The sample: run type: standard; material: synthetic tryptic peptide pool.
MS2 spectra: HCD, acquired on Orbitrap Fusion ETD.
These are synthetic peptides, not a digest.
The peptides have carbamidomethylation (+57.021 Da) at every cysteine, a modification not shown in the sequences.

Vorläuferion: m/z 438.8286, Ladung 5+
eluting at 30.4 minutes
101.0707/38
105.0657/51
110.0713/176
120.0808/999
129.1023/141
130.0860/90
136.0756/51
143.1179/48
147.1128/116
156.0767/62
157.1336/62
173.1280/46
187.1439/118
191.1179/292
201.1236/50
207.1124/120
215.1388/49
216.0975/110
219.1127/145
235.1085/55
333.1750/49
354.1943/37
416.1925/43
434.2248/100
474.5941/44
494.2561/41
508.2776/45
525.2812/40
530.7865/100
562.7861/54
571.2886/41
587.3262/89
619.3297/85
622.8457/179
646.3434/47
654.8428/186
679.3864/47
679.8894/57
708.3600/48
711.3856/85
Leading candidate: AFSQFSTLALHM(ox)RIHTGEK (0.99)
PTMs: oxidation on M12
Monoisotopic mass: 2189.1052 Da
Backbone bonds with an ion: 11 of 18
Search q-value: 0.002
Neutral mass: 2189.107 Da
Annotated peaks: 101.07 [immonium Q], 110.07 [immonium H], 120.08 [immonium F], 129.10 [y1-H2O], 130.09 [y1-NH3], 147.11 [y1], 187.14 [int TL-CO], 191.12 [a2], 207.11 [int FS-CO], 215.14 [int TL], 216.10 [int SQ], 219.11 [b2], 235.11 [int FS], 333.18 [y3], 416.19 [b4-H2O], 434.22 [y4], 474.59 [y12+++], 494.26 [y8++], 508.28 [y13+++], 530.79 [y9-CH4SO++], 562.79 [y9++], 571.29 [y5], 587.33 [y10-CH4SO++], 619.33 [y10++], 622.85 [y11-CH4SO++], 654.84 [y11++], 679.39 [y12-CH4SO++], 679.89 [y12-CH4SO++ 13C], 711.39 [y12++]